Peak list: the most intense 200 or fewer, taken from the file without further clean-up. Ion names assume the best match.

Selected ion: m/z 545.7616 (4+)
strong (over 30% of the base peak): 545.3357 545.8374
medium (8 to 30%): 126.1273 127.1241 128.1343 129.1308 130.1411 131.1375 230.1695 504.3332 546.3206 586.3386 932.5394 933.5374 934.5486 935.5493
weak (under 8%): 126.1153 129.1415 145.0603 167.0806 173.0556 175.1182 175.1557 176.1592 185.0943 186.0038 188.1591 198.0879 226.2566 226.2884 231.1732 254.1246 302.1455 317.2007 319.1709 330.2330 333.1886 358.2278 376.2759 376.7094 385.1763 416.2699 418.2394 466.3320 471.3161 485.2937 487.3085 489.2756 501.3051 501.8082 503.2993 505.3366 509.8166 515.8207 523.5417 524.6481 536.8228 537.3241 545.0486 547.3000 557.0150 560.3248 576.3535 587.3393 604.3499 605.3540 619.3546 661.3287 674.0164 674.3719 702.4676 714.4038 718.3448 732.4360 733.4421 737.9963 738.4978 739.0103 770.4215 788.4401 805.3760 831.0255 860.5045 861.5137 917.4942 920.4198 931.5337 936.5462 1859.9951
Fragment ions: y1 +R (175.1182), y3 +GS (319.1709), y4 +V (418.2394), y5 +A (489.2756), y7 +DG (661.3287), y8 +G (718.3448), y9 +S (805.3760), b1 +[+229.1629]-S (317.2007), b2 +V (416.2699), b3 +S (503.2993), b4 +T (604.3499), b6 +PS (788.4401), y3-NH3 (302.1455), b3-H2O (485.2937), b4-H2O (586.3386), b6-H2O (770.4215), a4 (576.3535), intact tag (230.1695), reporter ion (126.1153), reporter ion (126.1273), reporter ion (127.1241), reporter ion (128.1343), reporter ion (129.1308), reporter ion (129.1415), reporter ion (130.1411), reporter ion (131.1375), intact tag isotope (231.1732), b4-H2O isotope (587.3393), b4 isotope (605.3540)
Putative peptide: [+229.1629]-SVSTPSEAGSQDSGDGAVGSR
Match confidence: 0.99
Modifications: a TMT 6/10/11-plex tag on the N-terminus; Formula: C83[13C]4H143N26[15N]O38; Calculated monoisotopic mass: 2179.0192 Da; Share of listed intensity explained: 39%; Cleavages seen: 12 of 20; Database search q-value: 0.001; Measured neutral mass: 2179.017 Da; Residues the ladder does not order: P5-S6, E7-D12, D15-G16, G19-S20

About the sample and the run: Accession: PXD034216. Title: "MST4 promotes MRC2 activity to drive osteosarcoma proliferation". The sample comes from Homo sapiens. Experimental condition: strain: SaOS-2; material: osteosarcoma cells; tmt mix: MST4 overexpression and empty vector control, three replicates each. The digestion used trypsin. The measurements used Orbitrap Fusion as the mass spectrometer and HCD for fragmentation.